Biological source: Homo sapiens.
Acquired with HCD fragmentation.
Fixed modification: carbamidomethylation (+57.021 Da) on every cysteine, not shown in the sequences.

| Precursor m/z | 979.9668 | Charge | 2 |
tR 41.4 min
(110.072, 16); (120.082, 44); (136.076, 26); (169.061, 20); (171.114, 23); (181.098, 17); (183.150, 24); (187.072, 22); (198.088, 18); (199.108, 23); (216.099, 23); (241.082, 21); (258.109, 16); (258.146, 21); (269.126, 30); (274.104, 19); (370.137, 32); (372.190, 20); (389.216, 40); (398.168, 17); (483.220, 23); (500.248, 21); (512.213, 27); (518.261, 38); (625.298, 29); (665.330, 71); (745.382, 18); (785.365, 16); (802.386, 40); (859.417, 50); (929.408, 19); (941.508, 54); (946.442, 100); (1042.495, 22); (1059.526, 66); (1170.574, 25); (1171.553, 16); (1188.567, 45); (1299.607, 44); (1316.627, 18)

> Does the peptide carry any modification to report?
Nope.

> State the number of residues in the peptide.
It contains 19 residues.

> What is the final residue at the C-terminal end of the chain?
Lysine, K.

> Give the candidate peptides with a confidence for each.
AASGEGGLQELSGHFENQK
P(correct): 99%

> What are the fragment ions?
110.072 = imm. H, 120.082 = imm. F, 169.061 = internal GE-H2O, 171.114 = internal GL, 187.072 = internal GE, 198.088 = internal ASG-H2O, 216.099 = internal ASG, 258.109 = internal QE, 258.146 = y(2)-NH3, 269.126 = b(4)-H2O, 274.104 = internal SGE, 372.190 = y(3)-NH3, 389.216 = y(3), 398.168 = b(5)-H2O, 500.248 = y(4)-H2O, 512.213 = b(7)-H2O, 518.261 = y(4), 625.298 = b(8)-H2O, 665.330 = y(5), 785.365 = y(6)-NH3, 802.386 = y(6), 859.417 = y(7), 929.408 = y(8)-NH3, 946.442 = y(8), 1042.495 = y(9)-NH3, 1059.526 = y(9), 1170.574 = y(10)-H2O, 1171.553 = y(10)-NH3, 1188.567 = y(10), 1299.607 = y(11)-NH3, 1316.627 = y(11)

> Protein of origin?
Drebrin (DBN1, Q16643), residues 44 to 62.

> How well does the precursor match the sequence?
The theoretical value, m/z 979.9638, yields a relative error of +3.1 ppm.

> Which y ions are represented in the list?
y3, y4, y5, y6, y7, y8, y9, y10 and y11.